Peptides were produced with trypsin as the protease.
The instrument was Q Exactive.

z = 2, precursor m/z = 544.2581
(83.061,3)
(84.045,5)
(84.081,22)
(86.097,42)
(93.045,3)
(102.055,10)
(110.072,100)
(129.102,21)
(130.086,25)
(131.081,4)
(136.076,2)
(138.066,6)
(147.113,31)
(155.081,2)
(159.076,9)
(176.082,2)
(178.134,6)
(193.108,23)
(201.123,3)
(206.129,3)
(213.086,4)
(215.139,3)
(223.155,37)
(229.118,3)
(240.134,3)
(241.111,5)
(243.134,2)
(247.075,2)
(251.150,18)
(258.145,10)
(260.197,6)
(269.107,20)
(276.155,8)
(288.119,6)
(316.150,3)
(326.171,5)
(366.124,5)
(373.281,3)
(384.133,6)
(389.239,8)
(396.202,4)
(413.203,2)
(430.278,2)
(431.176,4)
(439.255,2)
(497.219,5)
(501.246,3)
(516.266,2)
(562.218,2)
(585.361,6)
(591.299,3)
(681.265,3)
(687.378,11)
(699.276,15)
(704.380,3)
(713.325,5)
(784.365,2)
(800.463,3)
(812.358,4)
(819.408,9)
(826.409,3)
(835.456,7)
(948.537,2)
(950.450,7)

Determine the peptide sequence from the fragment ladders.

For precursor m/z 544.2581 and charge 2+: neutral mass 1086.502 Da.

Here is the y series, read from the C-terminus and starting from water plus a proton (19.018):
y1 147.113: +128.095 = K
y2 276.155: +129.042 = E
y3 389.239: +113.084 = L/I
y5 591.299: +202.060 = a gap, perhaps A + M, or D + S
y6 704.380: +113.081 = L/I
y7 819.408: +115.028 = D
y8 950.450: +131.042 = M
From the last y ion up to MH+: 137.06 = H

b-ion ladder, read starting at the N-terminus, from a single proton (1.007):
b2 269.107: +268.100 = a gap, perhaps H + M
b3 384.133: +115.026 = D
b4 497.219: +113.086 = L/I
b6 699.276: +202.057 = a gap, perhaps D + S
b7 812.358: +113.082 = L/I
Taking water and the last b ion from MH+ leaves 257.14 = a gap, perhaps E + K, or R + T

The steps fix HMDL{202.057}LEK, where a mass stands for residues that they leave open. L is written for L/I.

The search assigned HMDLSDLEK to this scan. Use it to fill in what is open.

202.057 = SD (calculated 202.059)
Total: 1086.502 Da calculated, 1086.502 Da from the precursor.

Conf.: 0.99
Ions assigned:
- 84.045: immonium E-18
- 84.081: immonium K-17
- 86.097: immonium L/I
- 102.055: immonium E
- 110.072: immonium H
- 129.102: y1-18
- 130.086: y1-17
- 147.113: y1
- 201.123: internal LS
- 215.139: internal LE-28
- 229.118: internal DL
- 241.111: a2
- 243.134: internal LE
- 247.075: internal MD
- 258.145: y2-18
- 269.107: b2
- 276.155: y2
- 316.150: internal DLS
- 366.124: b3-18
- 384.133: b3
- 389.239: y3
- 431.176: internal DLSD
- 497.219: b4
- 591.299: y5
- 681.265: b6-18
- 699.276: b6
- 704.380: y6
- 784.365: a7
- 812.358: b7
- 819.408: y7
- 950.450: y8
Probable co-eluting peptide: SAEIGAEALAR/2 at m/z 544.29, with b2 159.076, b3 288.119, y4 430.278, y7 687.378, y8 800.463